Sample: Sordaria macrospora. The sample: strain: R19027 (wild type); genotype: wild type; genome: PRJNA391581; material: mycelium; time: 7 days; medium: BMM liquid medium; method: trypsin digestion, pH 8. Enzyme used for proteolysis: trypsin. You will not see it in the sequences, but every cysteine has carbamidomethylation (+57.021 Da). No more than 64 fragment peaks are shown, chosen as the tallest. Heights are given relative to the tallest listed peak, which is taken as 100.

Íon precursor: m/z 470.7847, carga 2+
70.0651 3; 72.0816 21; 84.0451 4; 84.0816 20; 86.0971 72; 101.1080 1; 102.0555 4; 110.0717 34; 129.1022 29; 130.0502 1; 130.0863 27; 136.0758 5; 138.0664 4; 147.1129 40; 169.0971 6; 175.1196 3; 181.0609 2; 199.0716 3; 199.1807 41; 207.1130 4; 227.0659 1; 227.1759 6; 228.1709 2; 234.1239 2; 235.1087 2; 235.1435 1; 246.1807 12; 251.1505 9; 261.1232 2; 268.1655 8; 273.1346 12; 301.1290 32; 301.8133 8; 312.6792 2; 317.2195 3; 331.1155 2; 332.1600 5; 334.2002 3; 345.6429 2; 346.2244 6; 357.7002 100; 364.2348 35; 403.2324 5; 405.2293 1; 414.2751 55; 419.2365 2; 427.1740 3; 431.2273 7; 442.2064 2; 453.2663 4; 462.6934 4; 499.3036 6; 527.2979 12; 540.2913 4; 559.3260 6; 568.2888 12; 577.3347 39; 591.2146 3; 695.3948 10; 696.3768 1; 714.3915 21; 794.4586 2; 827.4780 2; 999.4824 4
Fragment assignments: 147.11 = y1 | 246.18 = y2 | 317.22 = y3 | 414.28 = y4 | 577.33 = y5 | 714.39 = y6 | 357.70 = y6(2+) | 827.48 = y7 | 227.18 = b2 | 364.23 = b3 | 527.30 = b4 | 312.68 = b5(2+) | 695.39 = b6 | 794.46 = b7 | 129.10 = y1-18 | 130.09 = y1-17 | 228.17 = y2-18 | 346.22 = b3-18 | 199.18 = a2 | 499.30 = a4 | 169.10 = internal PA | 251.15 = internal LH | 261.12 = internal YP | 268.17 = internal PAV | 273.13 = internal HY-28 | 301.13 = internal HY | 332.16 = internal YPA | 431.23 = internal YPAV | 70.07 = imm P | 72.08 = imm V | 84.08 = imm K-17 | 86.10 = imm L/I | 101.11 = imm K | 110.07 = imm H | 136.08 = imm Y
Candidate: LLHYPAVK, probability 0.99
Mass error: +0.7 ppm
Matched intensity: 88%
Bond coverage: 7 of 7
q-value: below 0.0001
From protein: Fe2OG dioxygenase domain-containing protein (SMACR_02180, A0A8S8ZYS7)
Species: Sordaria macrospora
Neutral mass: 939.555 Da